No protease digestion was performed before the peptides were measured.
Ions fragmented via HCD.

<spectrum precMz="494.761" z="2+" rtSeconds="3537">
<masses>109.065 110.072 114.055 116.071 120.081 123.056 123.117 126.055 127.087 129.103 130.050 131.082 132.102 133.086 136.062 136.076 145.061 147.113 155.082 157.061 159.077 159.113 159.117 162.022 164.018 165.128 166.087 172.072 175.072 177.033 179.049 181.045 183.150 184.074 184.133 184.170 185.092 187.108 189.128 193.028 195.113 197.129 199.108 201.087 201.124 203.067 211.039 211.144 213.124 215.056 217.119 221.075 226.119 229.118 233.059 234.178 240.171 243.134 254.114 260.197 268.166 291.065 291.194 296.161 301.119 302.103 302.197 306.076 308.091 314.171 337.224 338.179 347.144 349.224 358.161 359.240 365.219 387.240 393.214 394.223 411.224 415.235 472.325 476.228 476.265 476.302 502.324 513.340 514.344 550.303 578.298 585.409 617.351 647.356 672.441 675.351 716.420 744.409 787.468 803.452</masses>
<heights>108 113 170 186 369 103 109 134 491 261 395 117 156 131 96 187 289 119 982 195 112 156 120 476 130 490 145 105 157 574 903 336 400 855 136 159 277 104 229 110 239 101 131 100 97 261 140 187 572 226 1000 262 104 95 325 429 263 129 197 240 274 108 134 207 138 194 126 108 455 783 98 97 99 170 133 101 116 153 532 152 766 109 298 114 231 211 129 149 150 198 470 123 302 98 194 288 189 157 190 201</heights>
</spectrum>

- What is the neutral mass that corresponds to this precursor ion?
  It comes to 987.507 Da, via (m/z − 1.00728) × 2.

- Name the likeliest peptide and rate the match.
  GPIFYPPPT
Posterior probability: 99%
Other contenders: none

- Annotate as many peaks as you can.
  217.12 -> y2 | 155.08 -> b2 | 314.17 -> y3 | 411.22 -> y4 | 393.21 -> y4-H2O | 127.09 -> a2 | 578.30 -> b5 | 120.08 -> immonium F | 675.35 -> b6 | 268.17 -> b3 | 240.17 -> a3 | 296.16 -> y3-H2O | 550.30 -> a5 | 136.08 -> immonium Y | 387.24 -> a4 | 199.11 -> y2-H2O | 415.24 -> b4 | 647.36 -> a6

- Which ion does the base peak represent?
  Ion: y2. m/z: 217.119. Corresponds to the last 2 residues (PT), charge 1+.